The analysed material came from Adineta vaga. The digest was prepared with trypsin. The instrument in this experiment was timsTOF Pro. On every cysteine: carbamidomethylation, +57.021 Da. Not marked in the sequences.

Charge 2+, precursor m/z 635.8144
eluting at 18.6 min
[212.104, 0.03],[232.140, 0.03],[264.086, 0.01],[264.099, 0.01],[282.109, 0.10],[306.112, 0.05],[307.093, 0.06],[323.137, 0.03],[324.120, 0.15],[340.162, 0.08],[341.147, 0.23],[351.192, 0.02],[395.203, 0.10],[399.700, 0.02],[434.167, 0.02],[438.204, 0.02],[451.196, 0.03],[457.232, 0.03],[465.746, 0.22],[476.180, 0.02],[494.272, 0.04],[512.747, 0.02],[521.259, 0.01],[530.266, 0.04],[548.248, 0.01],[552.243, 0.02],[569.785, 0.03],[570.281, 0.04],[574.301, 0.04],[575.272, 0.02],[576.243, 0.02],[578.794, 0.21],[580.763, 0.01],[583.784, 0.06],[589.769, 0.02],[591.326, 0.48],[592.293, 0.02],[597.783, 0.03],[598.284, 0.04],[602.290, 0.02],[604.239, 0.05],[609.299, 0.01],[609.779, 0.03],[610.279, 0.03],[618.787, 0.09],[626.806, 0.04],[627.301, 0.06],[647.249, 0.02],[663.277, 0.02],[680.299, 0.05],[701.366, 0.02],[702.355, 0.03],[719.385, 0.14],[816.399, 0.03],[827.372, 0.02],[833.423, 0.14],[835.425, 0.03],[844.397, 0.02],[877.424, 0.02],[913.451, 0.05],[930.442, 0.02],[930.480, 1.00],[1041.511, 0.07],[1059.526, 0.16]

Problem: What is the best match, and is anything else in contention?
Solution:
1. NPEPNQPVYGR (confident, 99%)

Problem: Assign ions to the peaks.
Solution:
232.140	y2
395.203	y3
494.272	y4
591.326	y5
719.385	y6
833.423	y7
930.480	y8
465.746	y8^2
1059.526	y9
530.266	y9^2
578.794	y10^2
212.104	b2
341.147	b3
438.204	b4
552.243	b5
680.299	b6
574.301	y5-17
702.355	y6-17
816.399	y7-17
913.451	y8-17
457.232	y8-17^2
1041.511	y9-18
521.259	y9-18^2
569.785	y10-18^2
570.281	y10-17^2
323.137	b3-18
324.120	b3-17
663.277	b6-17
626.806	precursor-18^2
627.301	precursor-17^2
340.162	internal PNQ

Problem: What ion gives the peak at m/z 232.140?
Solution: mz=232.140; ion=y2; description=the last 2 residues (GR), charge 1+